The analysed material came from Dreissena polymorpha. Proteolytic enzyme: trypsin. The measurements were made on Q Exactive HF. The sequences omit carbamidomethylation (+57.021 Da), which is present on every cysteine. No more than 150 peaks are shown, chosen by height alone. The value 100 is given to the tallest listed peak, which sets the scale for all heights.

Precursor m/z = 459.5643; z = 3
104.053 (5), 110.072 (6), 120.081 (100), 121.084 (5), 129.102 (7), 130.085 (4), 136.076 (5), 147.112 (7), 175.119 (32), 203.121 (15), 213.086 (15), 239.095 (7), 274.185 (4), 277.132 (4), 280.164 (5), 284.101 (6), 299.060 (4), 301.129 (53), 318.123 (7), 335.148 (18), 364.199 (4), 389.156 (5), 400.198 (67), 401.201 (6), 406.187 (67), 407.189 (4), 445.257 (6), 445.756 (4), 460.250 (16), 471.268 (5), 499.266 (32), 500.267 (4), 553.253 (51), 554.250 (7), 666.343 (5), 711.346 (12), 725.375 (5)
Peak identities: 175.119 -> y(1) +R; 335.148 -> y(2) +C; 406.187 -> y(3) +A; 553.253 -> y(4) +F; 277.132 -> y(4)++; 666.343 -> y(5) +L; 301.129 -> b(2) +YH; 400.198 -> b(3) +V; 499.266 -> b(4) +V; 711.346 -> b(6) +PD; 318.123 -> y(2)-NH3; 389.156 -> y(3)-NH3; 471.268 -> a(4); 213.086 -> internal PD; 110.072 -> imm H; 120.081 -> imm F; 136.076 -> imm Y; 121.084 -> imm F 13C; 401.201 -> b(3) 13C; 407.189 -> y(3) 13C; 500.267 -> b(4) 13C
Sequence: YHVVPDLFACR [99%]
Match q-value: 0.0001
Measured neutral mass: 1375.671 Da
Order taken from the database: Y1-H2, P5-D6